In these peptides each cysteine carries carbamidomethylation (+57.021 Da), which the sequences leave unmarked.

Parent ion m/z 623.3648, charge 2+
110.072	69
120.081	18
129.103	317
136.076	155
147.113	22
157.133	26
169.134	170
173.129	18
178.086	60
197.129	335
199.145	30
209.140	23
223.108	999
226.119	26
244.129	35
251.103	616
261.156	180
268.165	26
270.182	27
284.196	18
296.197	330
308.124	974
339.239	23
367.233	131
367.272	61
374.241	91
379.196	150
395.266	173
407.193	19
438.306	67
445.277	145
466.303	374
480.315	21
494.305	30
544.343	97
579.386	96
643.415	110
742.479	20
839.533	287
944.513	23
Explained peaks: y(1)-18 = 129.103 | imm(Y) = 136.076 | y(1) = 147.113 | int. VP-28 = 169.134 | int. VP = 197.129 | int. VV = 199.145 | a(2) = 223.108 | y(2)-17 = 244.129 | b(2) = 251.103 | y(2) = 261.156 | int. VVA = 270.182 | int. VAI = 284.196 | int. VPV = 296.197 | b(3) = 308.124 | y(3) = 374.241 | a(4) = 379.196 | int. VPVV = 395.266 | b(4) = 407.193 | y(4) = 445.277 | int. PVVVA = 466.303 | y(5) = 544.343 | int. PVVVAI = 579.386 | y(6) = 643.415 | y(7) = 742.479 | y(8) = 839.533
Peptide call: SYGVPVVVAINK, probability 99%
Mods: none | Chemical formula: C58H96N14O16 | Backbone bonds with an ion: 10 of 11 | Source protein: C-1-tetrahydrofolate synthase, cytoplasmic (NCU03877, V5IKQ3) | Protein's organism: Neurospora crassa | Measured neutral mass: 1244.715 Da | Stretches of unproven order: S1-Y2

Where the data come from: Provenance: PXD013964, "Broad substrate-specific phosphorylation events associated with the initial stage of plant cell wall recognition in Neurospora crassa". Sampled organism(s): Neurospora crassa. The study asks how Neurospora crassa changes protein phosphorylation in the first minutes after sensing plant cell wall-related sugars. Sucrose-grown wild-type mycelium was starved briefly, then shifted for 2 min to D-galacturonic acid plus L-rhamnose, D-glucose, D-xylose, cellobiose or glucomannodextrins, or kept for 1 h without carbon, with 4 biological replicates. Global proteome and IMAC-enriched phosphoproteome were measured label-free. Sample details: strain: FGSC 2489; genotype: wild type; medium: Vogel's salts, pre-grown on 2% sucrose; treatment: D-galacturonic acid + L-rhamnose; dose: 1 mM each; time: 2 minute. Proteins were cut into peptides with trypsin. Data were collected on Q Exactive.